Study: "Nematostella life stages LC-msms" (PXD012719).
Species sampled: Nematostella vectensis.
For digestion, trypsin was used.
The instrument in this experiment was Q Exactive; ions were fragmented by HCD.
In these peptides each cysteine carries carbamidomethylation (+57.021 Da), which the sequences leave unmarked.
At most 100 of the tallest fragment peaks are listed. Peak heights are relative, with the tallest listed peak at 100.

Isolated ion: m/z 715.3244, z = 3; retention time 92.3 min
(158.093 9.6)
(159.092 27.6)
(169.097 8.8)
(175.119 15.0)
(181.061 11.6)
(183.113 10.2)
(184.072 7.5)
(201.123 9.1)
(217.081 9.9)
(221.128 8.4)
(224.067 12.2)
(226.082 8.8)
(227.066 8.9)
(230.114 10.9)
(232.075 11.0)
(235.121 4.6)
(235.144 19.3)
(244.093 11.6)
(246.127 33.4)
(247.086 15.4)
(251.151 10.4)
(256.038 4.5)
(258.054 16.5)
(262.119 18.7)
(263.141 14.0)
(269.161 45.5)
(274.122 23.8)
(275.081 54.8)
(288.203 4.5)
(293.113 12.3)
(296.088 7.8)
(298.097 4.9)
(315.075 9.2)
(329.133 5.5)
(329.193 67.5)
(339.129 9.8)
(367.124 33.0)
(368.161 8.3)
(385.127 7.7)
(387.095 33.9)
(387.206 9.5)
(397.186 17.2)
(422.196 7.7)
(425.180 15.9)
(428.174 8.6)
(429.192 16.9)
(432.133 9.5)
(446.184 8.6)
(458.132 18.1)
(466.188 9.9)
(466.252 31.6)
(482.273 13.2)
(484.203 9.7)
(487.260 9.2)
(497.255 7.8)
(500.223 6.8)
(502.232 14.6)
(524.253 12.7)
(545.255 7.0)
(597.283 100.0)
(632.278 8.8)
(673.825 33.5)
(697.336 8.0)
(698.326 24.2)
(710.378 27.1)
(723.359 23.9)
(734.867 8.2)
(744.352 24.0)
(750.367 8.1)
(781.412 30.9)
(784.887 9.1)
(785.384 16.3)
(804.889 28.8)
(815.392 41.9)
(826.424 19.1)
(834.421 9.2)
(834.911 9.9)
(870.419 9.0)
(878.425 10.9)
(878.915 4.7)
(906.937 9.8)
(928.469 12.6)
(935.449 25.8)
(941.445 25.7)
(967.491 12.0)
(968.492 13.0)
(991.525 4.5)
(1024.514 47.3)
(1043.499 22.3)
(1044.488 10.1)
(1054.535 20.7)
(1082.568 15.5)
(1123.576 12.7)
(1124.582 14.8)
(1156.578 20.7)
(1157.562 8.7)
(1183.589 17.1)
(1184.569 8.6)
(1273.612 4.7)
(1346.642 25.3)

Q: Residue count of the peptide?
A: Length: 18 residues.

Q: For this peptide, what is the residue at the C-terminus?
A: L/I, leucine or isoleucine.

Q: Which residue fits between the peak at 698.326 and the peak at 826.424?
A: The match is lysine (K): gap 128.098, residue mass 128.095.

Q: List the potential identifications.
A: NCGGFYVYELDKTPACHL - very high, 99%

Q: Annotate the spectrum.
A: a2 = 247.086, y2-H2O = 251.151, b2-NH3 = 258.054, int. GGF = 262.119, y2 = 269.161, b2 = 275.081, b3-NH3 = 315.075, int. GFY = 368.161, int. GGFY = 425.180, y3 = 429.192, int. PACH = 466.188, y5 = 597.283, y11++ = 673.825, y6 = 698.326, y12++ = 723.359, y13++ = 804.889, y7 = 826.424, y14++ = 878.425, y15++ = 906.937, y16++ = 935.449, y8 = 941.445, y9 = 1054.535, y10 = 1183.589, y11 = 1346.642